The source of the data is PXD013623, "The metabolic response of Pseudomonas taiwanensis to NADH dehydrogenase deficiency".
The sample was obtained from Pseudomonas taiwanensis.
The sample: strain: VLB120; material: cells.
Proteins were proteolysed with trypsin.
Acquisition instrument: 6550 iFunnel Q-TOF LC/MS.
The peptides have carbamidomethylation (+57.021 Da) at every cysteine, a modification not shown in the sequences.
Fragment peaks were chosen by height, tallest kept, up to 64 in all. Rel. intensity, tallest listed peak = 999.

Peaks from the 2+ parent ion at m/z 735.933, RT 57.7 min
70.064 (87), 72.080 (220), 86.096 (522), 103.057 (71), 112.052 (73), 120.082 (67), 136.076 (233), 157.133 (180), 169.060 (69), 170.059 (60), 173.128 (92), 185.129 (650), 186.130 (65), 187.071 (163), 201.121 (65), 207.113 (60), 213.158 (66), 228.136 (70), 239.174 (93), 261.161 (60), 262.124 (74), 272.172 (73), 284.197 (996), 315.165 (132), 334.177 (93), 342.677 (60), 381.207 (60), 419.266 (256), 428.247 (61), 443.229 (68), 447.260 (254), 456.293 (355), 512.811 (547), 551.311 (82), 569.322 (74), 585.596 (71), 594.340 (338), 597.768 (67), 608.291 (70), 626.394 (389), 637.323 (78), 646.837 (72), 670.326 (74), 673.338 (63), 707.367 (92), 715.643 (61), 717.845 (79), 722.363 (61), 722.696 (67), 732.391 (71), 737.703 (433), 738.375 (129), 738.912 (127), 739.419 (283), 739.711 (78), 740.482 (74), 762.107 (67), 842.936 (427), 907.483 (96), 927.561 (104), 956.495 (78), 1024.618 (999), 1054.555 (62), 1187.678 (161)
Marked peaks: 456.293 (y4) | 626.394 (y6 +GL) | 927.561 (y9 +STI) | 1024.618 (y10 +P) | 512.811 (y10²⁺) | 1187.678 (y11 +Y) | 594.340 (y11²⁺) | 185.129 (b2 +LA) | 284.197 (b3 +V) | 447.260 (b4 +Y) | 732.391 (b7 +PST) | 157.133 (a2) | 419.266 (a4) | 334.177 (internal AVY) | 70.064 (imm(P)) | 72.080 (imm(V)) | 86.096 (imm(L/I)) | 136.076 (imm(Y)) | 186.130 (b2 iso1)
ID: LAVYPSTIGLPALR
Confidence in the match: very strong
Mods: none
Backbone bonds with an ion: 7 of 13
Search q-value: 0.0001
From protein: Succinyldiaminopimelate transaminase (HU747_08225, A0ABR6V5C2)
Position in protein: 58-71
Residues whose order the peaks leave open: L1-A2, S6-T7, G9-L10, P11-R14